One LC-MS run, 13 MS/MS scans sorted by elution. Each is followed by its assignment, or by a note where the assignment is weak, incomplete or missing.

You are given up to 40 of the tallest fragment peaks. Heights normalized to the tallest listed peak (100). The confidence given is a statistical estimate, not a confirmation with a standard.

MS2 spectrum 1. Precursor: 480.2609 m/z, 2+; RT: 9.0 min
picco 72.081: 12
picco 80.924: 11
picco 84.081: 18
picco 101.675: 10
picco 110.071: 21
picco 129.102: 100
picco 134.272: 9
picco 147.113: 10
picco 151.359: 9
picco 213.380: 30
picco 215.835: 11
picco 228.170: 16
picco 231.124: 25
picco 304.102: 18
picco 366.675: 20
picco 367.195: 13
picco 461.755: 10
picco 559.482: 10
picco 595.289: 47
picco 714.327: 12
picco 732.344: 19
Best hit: VKHPMYGK (80%); or something unlisted (20%)
Assignments:
mz,ion
72.081,V immonium
84.081,K-NH3 immonium
110.071,H immonium
129.102,y1-H2O
147.113,y1
228.170,b2
366.675,y6++
367.195,y3
595.289,y5
732.344,y6

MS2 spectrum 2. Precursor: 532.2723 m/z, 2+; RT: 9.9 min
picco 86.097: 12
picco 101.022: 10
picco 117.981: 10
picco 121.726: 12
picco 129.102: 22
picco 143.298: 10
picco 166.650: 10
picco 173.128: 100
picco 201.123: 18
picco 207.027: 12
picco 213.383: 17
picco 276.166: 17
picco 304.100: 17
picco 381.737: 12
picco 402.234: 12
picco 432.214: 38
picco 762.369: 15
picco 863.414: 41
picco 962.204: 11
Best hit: SITDKNETR (70%); or something unlisted (30%)
Assignments:
mz,ion
86.097,L/I immonium
173.128,a2
201.123,b2
276.166,y2
432.214,y7++
762.369,y6
863.414,y7

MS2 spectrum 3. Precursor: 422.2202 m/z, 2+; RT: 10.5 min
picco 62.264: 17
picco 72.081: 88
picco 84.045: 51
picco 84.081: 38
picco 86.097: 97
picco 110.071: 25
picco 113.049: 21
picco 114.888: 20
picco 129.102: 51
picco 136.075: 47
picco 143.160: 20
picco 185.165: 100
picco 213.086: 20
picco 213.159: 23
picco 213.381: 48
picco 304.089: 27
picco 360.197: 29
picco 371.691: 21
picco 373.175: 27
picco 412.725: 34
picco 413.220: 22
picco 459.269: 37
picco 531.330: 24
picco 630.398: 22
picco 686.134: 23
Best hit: unassigned

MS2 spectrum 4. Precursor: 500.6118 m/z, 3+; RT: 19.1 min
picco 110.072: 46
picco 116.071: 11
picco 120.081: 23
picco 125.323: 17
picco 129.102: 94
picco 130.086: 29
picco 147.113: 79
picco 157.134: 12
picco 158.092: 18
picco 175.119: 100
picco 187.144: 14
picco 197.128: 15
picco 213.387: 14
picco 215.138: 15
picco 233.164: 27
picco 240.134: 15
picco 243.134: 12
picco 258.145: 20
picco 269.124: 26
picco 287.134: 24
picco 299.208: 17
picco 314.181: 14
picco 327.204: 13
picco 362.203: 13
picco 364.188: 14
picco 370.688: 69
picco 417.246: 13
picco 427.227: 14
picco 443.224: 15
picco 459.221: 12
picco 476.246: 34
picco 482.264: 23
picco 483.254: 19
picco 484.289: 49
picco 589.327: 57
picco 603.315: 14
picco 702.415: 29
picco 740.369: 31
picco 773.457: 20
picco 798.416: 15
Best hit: LKNNQEAIINNTK (98%)
Explained intensity: 39% | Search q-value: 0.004
Assignments:
mz,ion
116.071,y2-NH3++
129.102,y1-H2O
130.086,y1-NH3
147.113,y1
362.203,y3
364.188,b6++
443.224,INNT internal
459.221,y4-NH3
476.246,y4
589.327,y5
702.415,y6
773.457,y7
798.416,b7

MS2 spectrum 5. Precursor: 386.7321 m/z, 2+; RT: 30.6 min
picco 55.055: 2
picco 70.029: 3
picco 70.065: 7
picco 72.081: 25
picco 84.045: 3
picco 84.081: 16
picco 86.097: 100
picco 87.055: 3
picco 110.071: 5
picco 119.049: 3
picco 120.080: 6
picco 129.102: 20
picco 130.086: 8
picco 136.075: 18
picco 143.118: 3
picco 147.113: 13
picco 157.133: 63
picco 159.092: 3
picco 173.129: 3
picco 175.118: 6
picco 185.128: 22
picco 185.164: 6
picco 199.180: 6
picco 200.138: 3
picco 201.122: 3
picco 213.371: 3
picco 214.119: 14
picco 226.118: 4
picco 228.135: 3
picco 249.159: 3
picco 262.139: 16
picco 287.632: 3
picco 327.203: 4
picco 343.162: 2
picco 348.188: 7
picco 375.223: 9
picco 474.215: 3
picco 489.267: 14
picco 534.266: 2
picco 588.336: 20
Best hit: ALVNIDK (90%)
Explained intensity: 78% | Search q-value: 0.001
Assignments:
mz,ion
72.081,V immonium
84.081,K-NH3 immonium
86.097,L/I immonium
87.055,N immonium
129.102,y1-H2O
130.086,y1-NH3
147.113,y1
157.133,a2
185.128,b2
200.138,NI-CO internal
214.119,VN internal
228.135,NI internal
262.139,y2
327.203,LVN internal
343.162,NID internal
375.223,y3
489.267,y4
588.336,y5

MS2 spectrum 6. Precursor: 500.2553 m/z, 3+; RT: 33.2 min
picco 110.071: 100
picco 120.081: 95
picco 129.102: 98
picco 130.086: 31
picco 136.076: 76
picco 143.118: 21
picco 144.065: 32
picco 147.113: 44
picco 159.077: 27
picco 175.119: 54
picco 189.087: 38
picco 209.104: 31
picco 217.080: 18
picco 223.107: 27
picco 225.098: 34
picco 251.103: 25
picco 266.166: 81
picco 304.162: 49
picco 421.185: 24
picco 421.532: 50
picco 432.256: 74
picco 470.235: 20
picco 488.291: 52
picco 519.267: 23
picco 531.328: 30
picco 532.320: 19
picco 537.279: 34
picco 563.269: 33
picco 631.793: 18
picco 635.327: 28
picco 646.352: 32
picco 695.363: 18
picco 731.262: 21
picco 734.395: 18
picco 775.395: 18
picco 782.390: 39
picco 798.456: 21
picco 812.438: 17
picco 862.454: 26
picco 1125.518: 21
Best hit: no confident match
A peptide near this m/z would explain some peaks: QHTAVVGAVM[Oxidation]PLMK, 3+, precursor 499.94. Ions: y1 147.113, y4 488.291, b5 537.279, y5 635.327, y6 734.395, y8 862.454

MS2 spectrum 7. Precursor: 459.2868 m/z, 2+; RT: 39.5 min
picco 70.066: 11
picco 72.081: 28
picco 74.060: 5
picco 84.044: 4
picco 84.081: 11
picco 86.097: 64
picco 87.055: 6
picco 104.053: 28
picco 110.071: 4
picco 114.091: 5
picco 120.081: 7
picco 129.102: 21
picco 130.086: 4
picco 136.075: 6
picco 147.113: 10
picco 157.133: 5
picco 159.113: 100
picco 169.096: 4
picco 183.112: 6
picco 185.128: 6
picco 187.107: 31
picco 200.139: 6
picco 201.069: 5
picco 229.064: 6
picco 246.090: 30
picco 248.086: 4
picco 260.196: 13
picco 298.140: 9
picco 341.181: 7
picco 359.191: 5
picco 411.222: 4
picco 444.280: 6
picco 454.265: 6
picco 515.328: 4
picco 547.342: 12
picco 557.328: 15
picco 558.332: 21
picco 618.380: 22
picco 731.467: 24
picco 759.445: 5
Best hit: SVIASSILK (90%)
Explained intensity: 63% | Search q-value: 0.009
Assignments:
mz,ion
72.081,V immonium
84.081,K-NH3 immonium
86.097,L/I immonium
129.102,y1-H2O
130.086,y1-NH3
147.113,y1
157.133,IA-CO internal
159.113,a2
169.096,b2-H2O
185.128,IA internal
187.107,b2
260.196,y2
359.191,IASS internal
547.342,y5
618.380,y6
731.467,y7

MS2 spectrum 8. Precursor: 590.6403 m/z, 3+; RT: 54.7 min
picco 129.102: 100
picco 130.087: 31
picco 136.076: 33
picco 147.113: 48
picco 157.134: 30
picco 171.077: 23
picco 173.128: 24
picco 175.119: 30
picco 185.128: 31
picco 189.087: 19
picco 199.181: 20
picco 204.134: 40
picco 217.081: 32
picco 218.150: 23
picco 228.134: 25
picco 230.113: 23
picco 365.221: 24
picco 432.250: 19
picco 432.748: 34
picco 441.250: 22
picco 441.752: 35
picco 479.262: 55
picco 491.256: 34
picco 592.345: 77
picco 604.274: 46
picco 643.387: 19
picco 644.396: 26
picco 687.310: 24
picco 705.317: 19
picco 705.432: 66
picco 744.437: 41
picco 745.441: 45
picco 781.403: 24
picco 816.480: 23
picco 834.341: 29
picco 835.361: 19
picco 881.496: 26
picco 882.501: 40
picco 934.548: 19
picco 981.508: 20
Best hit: not identified

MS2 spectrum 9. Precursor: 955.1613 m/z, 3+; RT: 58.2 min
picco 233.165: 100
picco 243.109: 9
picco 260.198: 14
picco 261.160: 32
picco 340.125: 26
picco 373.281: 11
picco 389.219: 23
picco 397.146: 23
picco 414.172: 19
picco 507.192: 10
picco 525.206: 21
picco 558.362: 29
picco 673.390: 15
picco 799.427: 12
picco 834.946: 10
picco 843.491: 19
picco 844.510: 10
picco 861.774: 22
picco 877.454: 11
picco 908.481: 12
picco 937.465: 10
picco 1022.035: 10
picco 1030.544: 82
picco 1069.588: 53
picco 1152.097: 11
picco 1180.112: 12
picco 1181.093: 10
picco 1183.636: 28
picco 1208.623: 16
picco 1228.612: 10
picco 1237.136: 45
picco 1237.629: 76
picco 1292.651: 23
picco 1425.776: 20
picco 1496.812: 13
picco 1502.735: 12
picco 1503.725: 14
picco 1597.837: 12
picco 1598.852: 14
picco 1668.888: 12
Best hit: unidentified

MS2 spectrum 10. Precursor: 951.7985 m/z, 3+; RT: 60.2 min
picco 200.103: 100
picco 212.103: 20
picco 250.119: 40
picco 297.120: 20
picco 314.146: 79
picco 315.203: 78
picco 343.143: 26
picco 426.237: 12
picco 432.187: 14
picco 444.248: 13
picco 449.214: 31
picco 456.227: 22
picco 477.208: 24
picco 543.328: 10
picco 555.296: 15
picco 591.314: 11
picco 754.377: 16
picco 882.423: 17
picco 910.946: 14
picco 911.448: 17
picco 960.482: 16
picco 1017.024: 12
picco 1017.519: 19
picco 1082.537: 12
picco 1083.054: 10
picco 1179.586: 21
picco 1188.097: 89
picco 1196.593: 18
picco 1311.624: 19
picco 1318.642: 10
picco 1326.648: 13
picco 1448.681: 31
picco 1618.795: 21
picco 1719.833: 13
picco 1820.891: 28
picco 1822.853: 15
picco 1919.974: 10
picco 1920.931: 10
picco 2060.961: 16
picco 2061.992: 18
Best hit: unassigned

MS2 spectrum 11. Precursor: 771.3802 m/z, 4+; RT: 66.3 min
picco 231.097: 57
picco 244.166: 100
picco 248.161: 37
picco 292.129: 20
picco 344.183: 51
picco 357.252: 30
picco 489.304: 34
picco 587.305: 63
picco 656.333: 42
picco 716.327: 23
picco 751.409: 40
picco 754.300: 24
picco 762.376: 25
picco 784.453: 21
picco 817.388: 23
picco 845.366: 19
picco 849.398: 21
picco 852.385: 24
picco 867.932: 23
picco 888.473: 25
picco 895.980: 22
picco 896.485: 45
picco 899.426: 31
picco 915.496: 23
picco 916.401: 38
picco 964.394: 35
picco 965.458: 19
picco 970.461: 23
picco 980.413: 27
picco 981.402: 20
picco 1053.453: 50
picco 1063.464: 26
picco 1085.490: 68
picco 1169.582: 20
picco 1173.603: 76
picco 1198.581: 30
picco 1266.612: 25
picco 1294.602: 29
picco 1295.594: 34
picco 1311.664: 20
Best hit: no reliable match

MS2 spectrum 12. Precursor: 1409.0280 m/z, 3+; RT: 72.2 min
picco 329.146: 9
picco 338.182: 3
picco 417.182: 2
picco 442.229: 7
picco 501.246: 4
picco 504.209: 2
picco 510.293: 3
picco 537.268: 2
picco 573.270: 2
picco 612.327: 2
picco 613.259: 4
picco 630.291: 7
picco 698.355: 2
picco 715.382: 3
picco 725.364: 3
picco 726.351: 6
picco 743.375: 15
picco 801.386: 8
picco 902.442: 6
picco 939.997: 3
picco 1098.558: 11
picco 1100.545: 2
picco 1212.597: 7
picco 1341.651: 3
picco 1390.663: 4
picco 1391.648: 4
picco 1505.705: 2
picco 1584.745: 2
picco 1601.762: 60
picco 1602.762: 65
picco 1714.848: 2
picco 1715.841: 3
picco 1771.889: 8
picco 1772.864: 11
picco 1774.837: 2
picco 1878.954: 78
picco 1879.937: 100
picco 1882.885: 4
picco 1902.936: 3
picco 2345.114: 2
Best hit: unidentified

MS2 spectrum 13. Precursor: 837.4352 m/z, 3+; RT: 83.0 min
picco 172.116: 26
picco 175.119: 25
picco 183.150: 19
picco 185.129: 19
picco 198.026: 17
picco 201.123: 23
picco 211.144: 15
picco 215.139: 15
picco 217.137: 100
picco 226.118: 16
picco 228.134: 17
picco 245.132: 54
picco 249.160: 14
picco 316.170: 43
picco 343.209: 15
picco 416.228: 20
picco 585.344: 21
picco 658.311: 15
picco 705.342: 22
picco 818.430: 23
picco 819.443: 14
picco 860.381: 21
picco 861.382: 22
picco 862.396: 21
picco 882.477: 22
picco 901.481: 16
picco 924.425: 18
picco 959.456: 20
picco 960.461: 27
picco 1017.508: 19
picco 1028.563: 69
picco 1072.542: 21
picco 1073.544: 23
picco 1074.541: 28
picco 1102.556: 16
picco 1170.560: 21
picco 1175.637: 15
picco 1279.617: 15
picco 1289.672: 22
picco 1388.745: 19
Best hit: no reliable match

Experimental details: Source organism: Maribacter sp. MAR_2009_72. The sample: strain: MAR_2009_72 (DSM 29384); material: cells; medium: HaHa_100V with 0.3 g/L casamino acids; treatment: galactose; dose: 2 g/L; time: harvest at OD600 0.25. Digestion of the proteins employed trypsin. Instrument: Q Exactive HF (fragmentation by HCD).